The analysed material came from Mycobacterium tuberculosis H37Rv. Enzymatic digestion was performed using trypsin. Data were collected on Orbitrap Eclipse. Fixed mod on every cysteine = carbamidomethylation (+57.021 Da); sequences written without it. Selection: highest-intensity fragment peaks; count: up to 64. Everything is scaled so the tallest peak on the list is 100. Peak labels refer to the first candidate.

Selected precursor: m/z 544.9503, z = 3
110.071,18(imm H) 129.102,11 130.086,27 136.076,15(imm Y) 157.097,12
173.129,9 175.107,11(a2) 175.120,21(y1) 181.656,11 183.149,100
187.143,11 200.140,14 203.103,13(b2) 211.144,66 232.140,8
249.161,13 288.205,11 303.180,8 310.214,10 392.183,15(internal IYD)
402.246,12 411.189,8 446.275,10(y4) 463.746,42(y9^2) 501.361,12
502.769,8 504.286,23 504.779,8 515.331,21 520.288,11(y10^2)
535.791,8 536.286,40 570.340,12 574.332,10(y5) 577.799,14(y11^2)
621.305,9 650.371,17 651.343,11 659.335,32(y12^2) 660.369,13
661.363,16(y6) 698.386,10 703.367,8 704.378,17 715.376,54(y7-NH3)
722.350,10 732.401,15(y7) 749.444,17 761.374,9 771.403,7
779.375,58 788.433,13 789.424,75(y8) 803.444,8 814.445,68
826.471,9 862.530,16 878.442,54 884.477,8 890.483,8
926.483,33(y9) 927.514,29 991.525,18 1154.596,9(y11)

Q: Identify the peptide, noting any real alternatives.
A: TTIYDLHGASQGITR
Estimated confidence: very strong

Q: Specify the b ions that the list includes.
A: b2.

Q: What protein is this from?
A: Oxygen sensor histidine kinase response regulator DevS/DosS (devS, P9WGK3), residues 441 to 455.

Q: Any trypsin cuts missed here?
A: The peptide contains none.

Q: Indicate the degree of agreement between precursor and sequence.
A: The calculated m/z equals 544.9495; accordingly, the error equals +1.4 ppm.